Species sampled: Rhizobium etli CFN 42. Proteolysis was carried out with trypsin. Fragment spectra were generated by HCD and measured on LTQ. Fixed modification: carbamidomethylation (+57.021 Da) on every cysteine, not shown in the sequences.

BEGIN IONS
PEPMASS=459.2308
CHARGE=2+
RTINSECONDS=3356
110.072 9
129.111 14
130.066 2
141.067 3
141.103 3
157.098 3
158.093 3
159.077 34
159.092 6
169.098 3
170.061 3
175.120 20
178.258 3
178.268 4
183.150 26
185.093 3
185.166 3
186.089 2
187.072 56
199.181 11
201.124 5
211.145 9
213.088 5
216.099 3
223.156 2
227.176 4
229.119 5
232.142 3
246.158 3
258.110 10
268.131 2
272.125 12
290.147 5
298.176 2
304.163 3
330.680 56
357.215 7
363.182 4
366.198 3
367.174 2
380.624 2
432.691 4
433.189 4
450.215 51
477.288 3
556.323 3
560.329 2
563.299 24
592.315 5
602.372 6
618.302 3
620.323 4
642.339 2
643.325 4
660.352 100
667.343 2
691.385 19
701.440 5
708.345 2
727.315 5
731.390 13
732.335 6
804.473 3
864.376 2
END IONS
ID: DAAPISGMR
Match confidence: confident
Next best: none
Elemental formula: C37H64N12O13S | Mass error: +3.7 ppm | Matched intensity: 68% | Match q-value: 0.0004 | Neutral mass: 916.447 Da
Peak labels: 141.103: internal AP-CO; 158.093: y_1-NH3; 159.077: a_2; 169.098: internal AP; 175.120: y_1; 183.150: internal PI-CO; 187.072: b_2; 201.124: internal IS; 211.145: internal PI; 258.110: b_3; 298.176: internal PIS; 330.680: y_6++; 363.182: y_3; 366.198: y_7++; 433.189: y_4-NH3; 450.215: y_4; 563.299: y_5; 642.339: y_6-H2O; 643.325: y_6-NH3; 660.352: y_6; 731.390: y_7